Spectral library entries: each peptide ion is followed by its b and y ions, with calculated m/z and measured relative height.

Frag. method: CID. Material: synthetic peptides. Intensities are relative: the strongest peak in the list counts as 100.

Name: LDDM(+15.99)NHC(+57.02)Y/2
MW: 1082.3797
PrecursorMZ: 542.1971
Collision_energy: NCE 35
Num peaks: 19
182.081 11 y1
229.118 33 b2
297.110 1 y4²⁺
342.112 24 y2
344.145 12 b3
370.628 3 y5²⁺
371.645 7 b6²⁺
428.142 25 y6²⁺
451.660 53 b7²⁺
479.171 19 y3
485.655 18 y7²⁺
491.181 11 b4
593.214 21 y4
605.224 5 b5
740.249 21 y5
742.282 25 b6
855.276 100 y6
902.313 11 b7
970.303 42 y7

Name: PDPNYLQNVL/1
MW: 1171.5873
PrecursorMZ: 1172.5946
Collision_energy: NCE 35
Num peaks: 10
424.183 1 b4
473.272 2 y4
586.356 4 y5
587.246 16 b5
700.330 23 b6
749.419 2 y6
828.389 33 b7
942.432 26 b8
960.515 55 y8
1041.500 100 b9

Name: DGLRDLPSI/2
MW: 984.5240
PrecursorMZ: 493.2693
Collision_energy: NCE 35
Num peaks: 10
219.134 3 y2
316.187 78 y3
384.206 30 b7²⁺
427.722 32 b8²⁺
429.271 3 y4
442.241 3 b4
557.268 3 b5
670.352 100 b6
700.399 2 y6
854.437 18 b8

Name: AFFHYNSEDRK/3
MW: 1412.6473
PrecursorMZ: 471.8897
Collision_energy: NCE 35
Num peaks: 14
152.111 2 y2²⁺
219.113 6 b2
303.214 4 y2
317.661 1 y5²⁺
418.241 4 y3
456.215 6 y7²⁺
524.744 19 y8²⁺
547.283 3 y4
556.228 1 b9²⁺
598.278 100 y9²⁺
634.315 3 y5
671.812 11 y10²⁺
911.422 2 y7
1111.448 1 b9